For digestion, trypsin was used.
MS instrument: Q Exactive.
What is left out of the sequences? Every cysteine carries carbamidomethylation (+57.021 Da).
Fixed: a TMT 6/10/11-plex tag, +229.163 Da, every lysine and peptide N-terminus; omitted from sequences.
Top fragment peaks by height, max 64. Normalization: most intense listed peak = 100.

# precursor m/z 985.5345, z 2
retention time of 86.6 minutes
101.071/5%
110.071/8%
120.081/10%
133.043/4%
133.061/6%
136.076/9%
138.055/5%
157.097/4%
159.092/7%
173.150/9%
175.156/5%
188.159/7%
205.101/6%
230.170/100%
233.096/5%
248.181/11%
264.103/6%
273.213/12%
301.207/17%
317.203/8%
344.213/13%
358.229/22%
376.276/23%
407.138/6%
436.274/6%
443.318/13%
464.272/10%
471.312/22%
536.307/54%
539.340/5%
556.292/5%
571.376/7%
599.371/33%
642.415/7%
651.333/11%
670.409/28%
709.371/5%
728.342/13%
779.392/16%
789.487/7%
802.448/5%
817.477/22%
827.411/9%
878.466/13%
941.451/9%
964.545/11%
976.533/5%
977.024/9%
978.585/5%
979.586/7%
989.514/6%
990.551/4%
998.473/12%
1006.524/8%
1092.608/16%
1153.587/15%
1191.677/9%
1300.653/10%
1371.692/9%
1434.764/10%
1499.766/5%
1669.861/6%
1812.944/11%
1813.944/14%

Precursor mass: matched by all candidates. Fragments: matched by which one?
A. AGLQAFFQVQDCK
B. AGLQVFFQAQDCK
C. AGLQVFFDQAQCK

It is A, AGLQAFFQVQDCK.

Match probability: 0.99
Ion assignments: {"cleaved tag": 230.170, "y2+": 536.307, "b4+": 599.371, "b5+": 670.409, "y1+": 376.276, "b6+": 817.477, "b2+": 358.229, "b3+": 471.312, "b1+": 301.207, "y4+": 779.392, "b8+": 1092.608, "y7+": 1153.587, "y5+": 878.466, "a3+": 443.318, "a1+": 273.213, "y3+": 651.333, "b7+": 964.545, "b11+": 1434.764, "F immonium": 120.081, "y8+": 1300.653, "y9+": 1371.692, "prec-NH3++": 977.024, "b9+": 1191.677, "y6+": 1006.524, "a5+": 642.415, "a6+": 789.487, "a4+": 571.376, "y12+": 1669.861, "Q immonium": 101.071, "prec-H2O++": 976.533, "C(cam) immonium": 133.043}